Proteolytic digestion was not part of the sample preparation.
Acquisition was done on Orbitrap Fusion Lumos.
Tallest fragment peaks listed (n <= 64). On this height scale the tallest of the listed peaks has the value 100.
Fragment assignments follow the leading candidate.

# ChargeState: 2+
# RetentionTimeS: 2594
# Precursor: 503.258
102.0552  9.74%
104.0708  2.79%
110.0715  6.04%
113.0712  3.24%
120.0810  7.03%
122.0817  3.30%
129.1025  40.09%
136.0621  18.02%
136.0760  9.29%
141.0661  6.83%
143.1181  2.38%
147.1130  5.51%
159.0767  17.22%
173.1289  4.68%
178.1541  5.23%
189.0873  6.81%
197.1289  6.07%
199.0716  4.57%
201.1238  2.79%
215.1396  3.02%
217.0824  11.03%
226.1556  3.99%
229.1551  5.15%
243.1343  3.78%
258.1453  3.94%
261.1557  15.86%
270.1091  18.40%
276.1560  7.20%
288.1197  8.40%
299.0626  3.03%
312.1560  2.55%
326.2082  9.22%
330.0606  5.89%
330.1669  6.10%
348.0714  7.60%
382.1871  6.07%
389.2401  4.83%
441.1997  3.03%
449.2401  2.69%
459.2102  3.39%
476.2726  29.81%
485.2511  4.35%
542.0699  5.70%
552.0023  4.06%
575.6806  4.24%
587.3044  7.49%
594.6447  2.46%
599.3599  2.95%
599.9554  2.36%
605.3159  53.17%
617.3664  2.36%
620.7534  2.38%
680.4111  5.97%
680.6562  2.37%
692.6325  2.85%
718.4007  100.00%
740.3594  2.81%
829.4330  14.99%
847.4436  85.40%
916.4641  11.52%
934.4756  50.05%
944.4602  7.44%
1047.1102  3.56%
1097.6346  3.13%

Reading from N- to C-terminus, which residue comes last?
That is lysine (K).

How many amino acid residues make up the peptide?
9 residues long.

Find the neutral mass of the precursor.
The m/z less the proton mass (1.00728), all multiplied by 2, is 1004.501 Da.

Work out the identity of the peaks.
147.1130 y1 +K, 276.1560 y2 +E, 389.2401 y3 +L, 476.2726 y4 +S, 605.3159 y5 +E, 718.4007 y6 +L, 847.4436 y7 +E, 934.4756 y8 +S, 159.0767 b2 +AS, 288.1197 b3 +E, 129.1025 y1-18, 258.1453 y2-18, 587.3044 y5-18, 829.4330 y7-18, 916.4641 y8-18, 141.0661 b2-18, 270.1091 b3-18, 173.1289 int SL-28, 189.0873 int SE-28, 199.0716 int SE-18, 201.1238 int SL, 215.1396 int EL-28, 217.0824 int SE, 243.1343 int EL, 312.1560 int SEL-18, 330.1669 int SEL, 459.2102 int SELE, 102.0552 Imm-E

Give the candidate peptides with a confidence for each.
ASELESLEK (prob. 99%)

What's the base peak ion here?
The annotation at m/z 718.4007 is y6, which stands for the last 6 residues (LESLEK), charge 1+.

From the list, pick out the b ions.
b2 and b3.